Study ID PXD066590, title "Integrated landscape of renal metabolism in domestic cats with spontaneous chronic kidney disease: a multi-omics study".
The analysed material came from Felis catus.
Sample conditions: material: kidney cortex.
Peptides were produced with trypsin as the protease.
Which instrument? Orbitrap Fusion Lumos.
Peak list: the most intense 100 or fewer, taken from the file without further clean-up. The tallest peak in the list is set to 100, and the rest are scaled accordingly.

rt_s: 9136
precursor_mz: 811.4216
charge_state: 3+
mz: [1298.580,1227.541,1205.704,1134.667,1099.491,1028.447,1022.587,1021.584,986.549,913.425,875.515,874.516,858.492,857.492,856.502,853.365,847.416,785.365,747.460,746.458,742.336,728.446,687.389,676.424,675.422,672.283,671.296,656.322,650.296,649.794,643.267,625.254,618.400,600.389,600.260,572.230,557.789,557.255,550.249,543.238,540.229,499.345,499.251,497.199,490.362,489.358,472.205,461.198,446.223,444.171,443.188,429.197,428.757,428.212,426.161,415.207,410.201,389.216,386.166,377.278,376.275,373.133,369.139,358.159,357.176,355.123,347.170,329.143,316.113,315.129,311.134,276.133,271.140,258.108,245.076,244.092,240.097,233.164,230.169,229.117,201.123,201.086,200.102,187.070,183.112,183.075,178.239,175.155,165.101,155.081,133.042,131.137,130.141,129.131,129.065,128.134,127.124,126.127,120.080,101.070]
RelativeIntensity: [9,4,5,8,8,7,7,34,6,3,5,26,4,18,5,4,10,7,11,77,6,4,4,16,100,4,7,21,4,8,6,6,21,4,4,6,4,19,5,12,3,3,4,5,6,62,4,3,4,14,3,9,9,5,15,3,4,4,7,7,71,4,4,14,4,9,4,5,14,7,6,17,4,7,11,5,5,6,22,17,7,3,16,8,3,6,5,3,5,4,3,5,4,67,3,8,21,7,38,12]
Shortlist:
  IDEAQVEQDAQALFQAGELK(tmt): very high
Elemental formula: C103[13C]4H171N26[15N]O37; Mass error: -0.2 ppm; Intensity explained: 85%; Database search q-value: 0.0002; From protein: Annexin (ANXA5, A0ABI7XV86); Order taken from the database: I1-D2
Peak annotations: 101.070: imm(Q); 120.080: imm(F); 126.127: reporter ion; 127.124: reporter ion; 128.134: reporter ion; 129.065: int AG; 129.131: reporter ion; 130.141: reporter ion; 131.137: reporter ion; 183.075: int EA-H2O; 187.070: int DA; 200.102: int AQ; 201.086: int EA; 201.123: a2+; 229.117: b2+; 230.169: tag ion; 240.097: int EQ-H2O; 244.092: int QD; 245.076: int DE; 258.108: int EQ; 271.140: int AQA; 276.133: int FQ; 311.134: int EAQ-H2O; 315.129: int QDA; 316.113: int DEA; 329.143: int EAQ; 347.170: int FQA; 355.123: int EQD-H2O; 357.176: int QVE; 358.159: b3+; 373.133: int EQD; 376.275: y1+; 377.278: y1+ isotope; 386.166: int DAQA; 389.216: int LFQ; 428.212: int EAQV; 428.757: y6-H2O++; 429.197: b4+; 443.188: int QDAQ; 444.171: int DEAQ; 472.205: int VEQD; 489.358: y2+; 490.362: y2+ isotope; 540.229: b5-NH3+; 557.255: b5+; 600.389: y3-H2O+; 618.400: y3+; 656.322: b6+; 675.422: y4+; 676.424: y4+ isotope; 728.446: y5-H2O+; 746.458: y5+; 747.460: y5+ isotope; 785.365: b7+; 856.502: y6-H2O+; 857.492: y6-NH3+; 858.492: y6-NH3+ isotope; 874.516: y6+; 875.515: y6+ isotope; 913.425: b8+; 1021.584: y7+; 1022.587: y7+ isotope; 1028.447: b9+; 1099.491: b10+; 1134.667: y8+; 1205.704: y9+; 1227.541: b11+; 1298.580: b12+